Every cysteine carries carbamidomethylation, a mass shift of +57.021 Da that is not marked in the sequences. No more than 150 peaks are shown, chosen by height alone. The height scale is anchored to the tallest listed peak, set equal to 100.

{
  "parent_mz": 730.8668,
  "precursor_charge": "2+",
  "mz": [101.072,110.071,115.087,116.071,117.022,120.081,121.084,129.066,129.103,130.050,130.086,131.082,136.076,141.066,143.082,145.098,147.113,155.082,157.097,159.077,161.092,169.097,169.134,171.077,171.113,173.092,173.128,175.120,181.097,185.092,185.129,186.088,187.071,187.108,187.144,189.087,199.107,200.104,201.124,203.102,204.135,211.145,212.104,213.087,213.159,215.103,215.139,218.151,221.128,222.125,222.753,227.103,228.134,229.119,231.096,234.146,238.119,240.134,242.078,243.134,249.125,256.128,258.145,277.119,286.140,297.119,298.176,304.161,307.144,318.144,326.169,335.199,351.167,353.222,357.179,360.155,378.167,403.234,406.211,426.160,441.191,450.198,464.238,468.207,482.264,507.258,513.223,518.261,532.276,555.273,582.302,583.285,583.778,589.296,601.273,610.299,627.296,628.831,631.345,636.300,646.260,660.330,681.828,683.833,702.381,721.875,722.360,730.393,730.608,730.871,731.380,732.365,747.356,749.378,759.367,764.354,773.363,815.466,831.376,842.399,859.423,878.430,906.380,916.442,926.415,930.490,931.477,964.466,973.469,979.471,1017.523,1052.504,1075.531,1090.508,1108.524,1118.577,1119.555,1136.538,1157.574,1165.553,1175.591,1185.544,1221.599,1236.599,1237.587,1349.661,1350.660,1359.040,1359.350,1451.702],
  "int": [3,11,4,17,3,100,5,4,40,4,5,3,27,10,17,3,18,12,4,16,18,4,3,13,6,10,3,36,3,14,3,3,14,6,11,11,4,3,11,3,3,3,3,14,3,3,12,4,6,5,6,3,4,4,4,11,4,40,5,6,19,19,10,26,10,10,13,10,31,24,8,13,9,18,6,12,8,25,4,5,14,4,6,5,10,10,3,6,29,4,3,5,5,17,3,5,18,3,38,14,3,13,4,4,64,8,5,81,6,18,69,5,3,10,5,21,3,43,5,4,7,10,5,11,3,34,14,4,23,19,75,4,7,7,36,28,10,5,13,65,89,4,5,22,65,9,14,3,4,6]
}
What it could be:
* ADVGTSDLAVEVER	99%
Modifications: none
Monoisotopic mass: 1459.7155 Da
Precursor mass error: +2.5 ppm
Intensity explained: 27%
Cleavages seen: 12 of 13
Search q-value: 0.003
Protein match: Aminotransferase class I/classII large domain-containing protein (SMACR_01883, A0A8S8ZY81)
Protein positions: 277-290
Protein's organism: Sordaria macrospora
Assignments: 1175.591 y11 | 1017.523 y9 | 702.381 y6 | 815.466 y7 | 631.345 y5 | 175.120 y1 | 930.490 y8 | 532.276 y4 | 1118.577 y10 | 403.234 y3 | 730.871 precursor(2+) | 159.077 a2 | 187.071 b2 | 1157.574 b12 | 304.161 y2 | 258.145 a3 | 286.140 b3 | 759.367 b8 | 722.360 precursor-NH3(2+) | 646.260 b7 | 628.831 y12-H2O(2+)

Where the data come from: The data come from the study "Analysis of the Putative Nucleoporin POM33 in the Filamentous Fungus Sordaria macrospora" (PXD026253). Material from Sordaria macrospora was analysed. Sample details: material: mycelium; medium: biomalt maize medium (BMM), liquid; time: 3 days growth; extract: anti-TagRFP-T pulldown, in-gel tryptic digest. Proteolytic enzyme: trypsin. Note that the instrument was Q Exactive HF. Note that fragments of known charge are reported as if singly charged.